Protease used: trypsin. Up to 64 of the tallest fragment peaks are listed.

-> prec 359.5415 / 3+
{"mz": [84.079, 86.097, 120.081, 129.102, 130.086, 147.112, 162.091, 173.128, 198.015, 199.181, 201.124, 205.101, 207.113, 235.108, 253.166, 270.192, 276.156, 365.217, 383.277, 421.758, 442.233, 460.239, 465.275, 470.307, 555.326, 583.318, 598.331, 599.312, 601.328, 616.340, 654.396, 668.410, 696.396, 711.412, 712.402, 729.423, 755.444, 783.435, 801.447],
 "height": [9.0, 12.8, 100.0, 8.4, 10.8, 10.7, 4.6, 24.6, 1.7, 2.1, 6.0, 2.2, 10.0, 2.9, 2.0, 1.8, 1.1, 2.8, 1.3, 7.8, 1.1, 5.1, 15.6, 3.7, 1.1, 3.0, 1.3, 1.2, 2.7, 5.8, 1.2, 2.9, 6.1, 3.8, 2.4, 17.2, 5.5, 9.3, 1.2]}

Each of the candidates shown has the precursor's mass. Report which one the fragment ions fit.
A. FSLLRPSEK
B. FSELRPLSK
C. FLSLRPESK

A, FSLLRPSEK.

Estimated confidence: 99%
Ions assigned: [(147.112, "y1 +K"), (276.156, "y2 +E"), (460.239, "y4 +PS"), (616.340, "y5 +R"), (729.423, "y6 +L"), (365.217, "y6++"), (421.758, "y7++ +L"), (465.275, "y8++ +S"), (235.108, "b2 +FS"), (129.102, "y1-H2O"), (130.086, "y1-NH3"), (442.233, "y4-H2O"), (598.331, "y5-H2O"), (599.312, "y5-NH3"), (711.412, "y6-H2O"), (712.402, "y6-NH3"), (207.113, "a2"), (173.128, "internal SL-CO"), (201.124, "internal SL"), (270.192, "internal LR"), (383.277, "internal LLR"), (470.307, "internal SLLR"), (86.097, "Imm-L/I"), (120.081, "Imm-F")]